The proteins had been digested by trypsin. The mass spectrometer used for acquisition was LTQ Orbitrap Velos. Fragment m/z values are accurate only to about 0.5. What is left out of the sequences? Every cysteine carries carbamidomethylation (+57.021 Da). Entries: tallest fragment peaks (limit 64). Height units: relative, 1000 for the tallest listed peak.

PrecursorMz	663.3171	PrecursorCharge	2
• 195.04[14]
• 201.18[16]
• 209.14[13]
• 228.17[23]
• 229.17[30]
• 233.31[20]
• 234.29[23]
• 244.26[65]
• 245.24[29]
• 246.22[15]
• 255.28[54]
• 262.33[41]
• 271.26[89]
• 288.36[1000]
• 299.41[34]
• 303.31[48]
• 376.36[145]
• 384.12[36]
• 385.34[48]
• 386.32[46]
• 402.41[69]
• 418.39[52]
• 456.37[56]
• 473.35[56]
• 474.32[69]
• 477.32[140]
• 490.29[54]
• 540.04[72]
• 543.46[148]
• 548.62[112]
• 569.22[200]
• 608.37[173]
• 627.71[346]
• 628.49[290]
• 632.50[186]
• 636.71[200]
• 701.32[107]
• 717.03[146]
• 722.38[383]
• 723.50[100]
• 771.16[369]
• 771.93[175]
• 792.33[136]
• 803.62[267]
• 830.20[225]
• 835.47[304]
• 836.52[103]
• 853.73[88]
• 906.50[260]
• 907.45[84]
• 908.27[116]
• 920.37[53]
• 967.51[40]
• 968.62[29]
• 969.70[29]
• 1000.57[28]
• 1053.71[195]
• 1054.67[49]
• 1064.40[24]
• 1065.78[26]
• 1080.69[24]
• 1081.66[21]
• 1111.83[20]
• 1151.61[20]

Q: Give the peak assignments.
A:
722.38,y6
835.47,y7
906.50,y8
1053.71,y9
608.37,y5
376.36,y3
477.32,y4
701.32,b7-17
836.52,y7 isotope
723.50,y6 isotope
907.45,y8 isotope
474.32,b5-17
244.26,y2-18
473.35,b5-18
255.28,b3-18
418.39,y7^2+
1054.67,y9 isotope
262.33,y2
1151.61,b11

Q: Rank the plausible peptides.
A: NGTFALNMTNSR
Est. probability: 0.99

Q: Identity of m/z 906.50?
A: That's y8 at m/z 906.50, in other words the last 8 residues (ALNMTNSR), charge 1+.

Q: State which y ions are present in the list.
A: y2, y3, y4, y5, y6, y7, y8 and y9.